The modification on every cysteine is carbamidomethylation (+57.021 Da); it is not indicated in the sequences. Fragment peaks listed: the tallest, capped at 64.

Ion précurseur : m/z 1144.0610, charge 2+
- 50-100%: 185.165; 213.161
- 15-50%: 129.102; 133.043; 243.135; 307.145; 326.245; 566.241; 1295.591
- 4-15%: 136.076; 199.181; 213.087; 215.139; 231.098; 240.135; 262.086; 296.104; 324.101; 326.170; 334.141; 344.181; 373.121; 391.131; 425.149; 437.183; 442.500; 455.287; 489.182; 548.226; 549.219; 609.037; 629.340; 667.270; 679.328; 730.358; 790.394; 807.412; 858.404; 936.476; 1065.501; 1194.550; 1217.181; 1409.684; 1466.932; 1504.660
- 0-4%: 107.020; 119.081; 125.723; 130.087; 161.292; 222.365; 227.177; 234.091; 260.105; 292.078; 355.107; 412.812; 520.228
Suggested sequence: VIIETCYLTEEEKIQMCK
Confidence in the match: 0.99
Theoretical neutral mass: 2286.0946 Da; Measured neutral mass: 2286.107 Da; Order not fixed by the main ion series: V1-I2, T5-L8, E12-K13, Q15-M16, C17-K18
Interpreted peaks: 129.102 -> y1-H2O, 130.087 -> y1-NH3, 133.043 -> imm(C(cam)), 136.076 -> imm(Y), 185.165 -> a2, 199.181 -> int. II-CO, 213.087 -> int. ET-H2O, 213.161 -> b2, 215.139 -> int. LT, 227.177 -> int. II, 231.098 -> int. ET, 234.091 -> int. TC-CO, 243.135 -> int. IE, 260.105 -> int. QM, 262.086 -> int. TC, 292.078 -> int. MC, 307.145 -> y2, 324.101 -> int. CY, 326.170 -> int. IET-H2O, 326.245 -> b3, 344.181 -> int. IET, 373.121 -> int. ETC-H2O, 391.131 -> int. ETC, 425.149 -> int. TCY, 437.183 -> int. CYL, 455.287 -> b4, 489.182 -> int. TEEE, 549.219 -> y4-NH3, 566.241 -> y4, 679.328 -> y5, 790.394 -> y6-NH3, 936.476 -> y7, 1065.501 -> y8, 1194.550 -> y9, 1295.591 -> y10

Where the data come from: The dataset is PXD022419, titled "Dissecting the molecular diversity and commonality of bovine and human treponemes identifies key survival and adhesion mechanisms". Experimental condition: material: cell pellet. Protease used: trypsin. Data acquired on Q Exactive.